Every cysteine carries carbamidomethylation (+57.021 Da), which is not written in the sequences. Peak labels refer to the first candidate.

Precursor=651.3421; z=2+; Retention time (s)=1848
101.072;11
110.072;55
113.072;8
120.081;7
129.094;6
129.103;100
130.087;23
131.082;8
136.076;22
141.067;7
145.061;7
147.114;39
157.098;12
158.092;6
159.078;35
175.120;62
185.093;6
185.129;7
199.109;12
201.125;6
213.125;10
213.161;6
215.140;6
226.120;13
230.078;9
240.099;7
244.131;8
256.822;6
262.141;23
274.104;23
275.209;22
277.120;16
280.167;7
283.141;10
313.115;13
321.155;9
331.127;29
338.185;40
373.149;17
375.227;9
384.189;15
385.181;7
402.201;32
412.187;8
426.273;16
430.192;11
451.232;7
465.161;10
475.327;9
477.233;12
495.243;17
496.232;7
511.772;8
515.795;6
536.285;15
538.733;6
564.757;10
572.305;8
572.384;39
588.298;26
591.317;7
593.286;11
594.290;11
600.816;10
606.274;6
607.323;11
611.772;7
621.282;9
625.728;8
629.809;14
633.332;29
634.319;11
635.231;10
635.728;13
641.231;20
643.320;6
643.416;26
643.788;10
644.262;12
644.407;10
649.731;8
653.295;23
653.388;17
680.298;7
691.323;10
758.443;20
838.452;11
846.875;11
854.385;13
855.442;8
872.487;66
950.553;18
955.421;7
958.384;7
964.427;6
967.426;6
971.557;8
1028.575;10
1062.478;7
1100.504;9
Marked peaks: y1-H2O 129.10, y1-NH3 130.09, a2 131.08, b2-H2O 141.07, y1 147.11, b2 159.08, internal GDG 230.08, b3 274.10, y2 275.21, b4-H2O 313.12, b4 331.13, a5 402.20, b5-H2O 412.19, internal PSLK 426.27, b5 430.19, y4 475.33, y11++ 572.31, y5 572.38, y12++ 600.82, y6 643.42, y7 758.44, y8 872.49, y9 971.56, y10 1028.58
Proposed sequence: TGDGVNDAPSLKK 0.99
Modified residues: none | Calculated mass: 1300.6623 Da | Error: +5.6 ppm | Matched intensity: 38% | Bond coverage: 11 of 12 | Neutral mass: 1300.670 Da | Cleavage: one end was not made by the enzyme | Order not fixed by the main ion series: S10-L11

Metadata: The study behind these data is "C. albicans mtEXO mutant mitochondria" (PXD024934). Source organism: Candida albicans. The sample: material: isolated mitochondria; extract: FASP trypsin digest. Digestion: trypsin. The peptide ions were fragmented by HCD; the mass spectrometer was LTQ Orbitrap Elite.